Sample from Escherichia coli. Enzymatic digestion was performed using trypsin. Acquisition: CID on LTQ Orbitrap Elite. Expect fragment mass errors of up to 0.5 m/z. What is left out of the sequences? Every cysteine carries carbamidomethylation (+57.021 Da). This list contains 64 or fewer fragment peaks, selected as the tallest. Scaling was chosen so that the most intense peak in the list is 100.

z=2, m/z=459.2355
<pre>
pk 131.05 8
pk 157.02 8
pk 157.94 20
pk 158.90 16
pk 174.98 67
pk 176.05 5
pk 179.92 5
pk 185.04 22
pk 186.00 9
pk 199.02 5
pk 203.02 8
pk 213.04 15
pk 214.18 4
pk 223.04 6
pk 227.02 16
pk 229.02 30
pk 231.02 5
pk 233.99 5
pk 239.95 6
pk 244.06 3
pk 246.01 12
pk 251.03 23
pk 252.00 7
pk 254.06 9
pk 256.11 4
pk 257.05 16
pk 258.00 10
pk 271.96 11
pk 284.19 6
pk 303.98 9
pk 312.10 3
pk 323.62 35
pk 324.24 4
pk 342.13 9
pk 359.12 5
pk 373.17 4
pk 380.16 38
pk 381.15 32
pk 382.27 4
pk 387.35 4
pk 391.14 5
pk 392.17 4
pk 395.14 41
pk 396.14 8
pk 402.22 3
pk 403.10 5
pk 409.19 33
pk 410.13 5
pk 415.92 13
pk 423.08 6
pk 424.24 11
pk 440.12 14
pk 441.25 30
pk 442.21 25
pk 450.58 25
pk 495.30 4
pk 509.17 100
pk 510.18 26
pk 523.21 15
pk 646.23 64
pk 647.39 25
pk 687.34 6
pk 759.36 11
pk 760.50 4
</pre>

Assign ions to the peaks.
y4 509.17
y1 174.98
y5 646.23
y3 395.14
y6++ 380.16
y5++ 323.62
b4 409.19
y4 isotope 510.18
y5 isotope 647.39
y1-NH3 157.94
b5 523.21
y7++ 415.92
y6 759.36
b3 271.96
b3-H2O 254.06
y3 isotope 396.14
a2 131.05
y1-H2O 157.02
b4-H2O 391.14
b4 isotope 410.13
y6 isotope 760.50
a3 244.06

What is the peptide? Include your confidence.
SALHNGYR
Est. probability: 99%
Not ruled out: -

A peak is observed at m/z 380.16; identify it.
The peak at m/z 380.16 is the ion y6++, which here means the last 6 residues (LHNGYR), charge 2+.

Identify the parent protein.
Long-chain-fatty-acid--CoA ligase (fadD, Q8XDR6), residues 188 to 195; the same sequence is also encoded elsewhere (other genes: 1).